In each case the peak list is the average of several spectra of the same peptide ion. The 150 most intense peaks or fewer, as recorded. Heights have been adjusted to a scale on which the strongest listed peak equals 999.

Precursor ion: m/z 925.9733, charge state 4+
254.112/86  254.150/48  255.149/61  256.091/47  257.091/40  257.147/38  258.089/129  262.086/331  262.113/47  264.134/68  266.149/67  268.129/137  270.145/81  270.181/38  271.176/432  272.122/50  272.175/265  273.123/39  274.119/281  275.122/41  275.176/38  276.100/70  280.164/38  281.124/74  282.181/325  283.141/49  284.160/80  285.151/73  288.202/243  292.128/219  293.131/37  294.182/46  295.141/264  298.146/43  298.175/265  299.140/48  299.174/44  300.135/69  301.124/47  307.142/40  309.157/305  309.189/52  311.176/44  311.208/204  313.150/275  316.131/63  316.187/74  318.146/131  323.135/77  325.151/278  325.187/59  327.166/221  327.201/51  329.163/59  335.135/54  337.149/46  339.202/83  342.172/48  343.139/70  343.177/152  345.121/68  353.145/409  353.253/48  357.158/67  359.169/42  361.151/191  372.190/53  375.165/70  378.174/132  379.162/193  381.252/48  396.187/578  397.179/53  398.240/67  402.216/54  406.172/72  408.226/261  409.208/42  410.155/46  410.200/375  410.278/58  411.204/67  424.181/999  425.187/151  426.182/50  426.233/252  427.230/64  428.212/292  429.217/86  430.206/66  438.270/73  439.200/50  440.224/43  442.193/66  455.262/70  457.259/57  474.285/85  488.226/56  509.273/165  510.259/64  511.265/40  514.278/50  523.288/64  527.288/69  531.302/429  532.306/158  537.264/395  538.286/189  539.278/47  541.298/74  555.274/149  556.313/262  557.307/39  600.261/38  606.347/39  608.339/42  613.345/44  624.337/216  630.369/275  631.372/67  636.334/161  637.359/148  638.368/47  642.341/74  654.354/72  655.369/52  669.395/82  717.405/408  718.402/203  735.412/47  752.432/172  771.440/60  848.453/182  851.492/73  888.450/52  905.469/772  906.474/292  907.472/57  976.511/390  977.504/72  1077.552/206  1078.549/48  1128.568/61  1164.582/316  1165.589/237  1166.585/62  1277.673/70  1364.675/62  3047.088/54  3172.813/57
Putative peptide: ESGPALVKPTQTLTLTC[Carbamidomethyl]TFSGFSLSTAGMSVGWIR
Chance of being right: 0.90
Molecular formula: C164H262N42O51S2
Explained peaks: 256.091 [b3-H2O]; 258.089 [internal-GMS-H2O]; 266.149 [y4^2]; 271.176 [y2-NH3]; 274.119 [internal-FSG-H2O]; 275.122 [internal-FSG-H2O isotope]; 276.100 [internal-GMS]; 282.181 [internal-PAL]; 288.202 [y2]; 292.128 [internal-FSG]; 293.131 [internal-FSG isotope]; 298.175 [internal-TLT-H2O]; 299.174 [internal-TLT-H2O isotope]; 300.135 [internal-MSV-H2O]; 309.157 [internal-PTQ-H2O]; 309.189 [internal-KPT-H2O]; 313.150 [internal-SGPA]; 316.187 [internal-TLT]; 318.146 [internal-MSV]; 327.166 [internal-PTQ]; 327.201 [internal-KPT]; 339.202 [internal-GPAL]; 343.177 [internal-VGW]; 353.145 [b4-H2O]; 357.158 [internal-LTC[Carbamidomethyl]-H2O]; 361.151 [internal-TAGM]; 375.165 [internal-LTC[Carbamidomethyl]]; 379.162 [internal-SGFS]; 381.252 [internal-PALV]; 424.181 [b5-H2O]; 425.187 [b5-H2O isotope]; 428.212 [internal-PTQT]; 429.217 [internal-PTQT isotope]; 430.206 [internal-SVGW]; 439.200 [internal-FSGF]; 442.193 [b5]; 455.262 [internal-KPTQ]; 457.259 [y3-NH3]; 474.285 [y3]; 514.278 [y4-NH3]; 527.288 [a6]; 531.302 [y4]; 532.306 [y4 isotope]; 537.264 [b6-H2O]; 539.278 [y10^2]; 541.298 [internal-PTQTL]; 555.274 [b6]; 613.345 [y5-NH3]; 630.369 [y5]; 631.372 [y5 isotope]; 636.334 [b7-H2O]; 642.341 [internal-PTQTLT]; 654.354 [b7]; 717.405 [y6]; 718.402 [y6 isotope]; 848.453 [y7]; 888.450 [y8-NH3]; 905.469 [y8]; 906.474 [y8 isotope]; 907.472 [y8 2nd isotope]; 976.511 [y9]; 977.504 [y9 isotope]; 1077.552 [y10]; 1078.549 [y10 isotope]; 1164.582 [y11]; 1165.589 [y11 isotope]; 1166.585 [y11 2nd isotope]; 1277.673 [y12]; 1364.675 [y13]

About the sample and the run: Frag. method: HCD.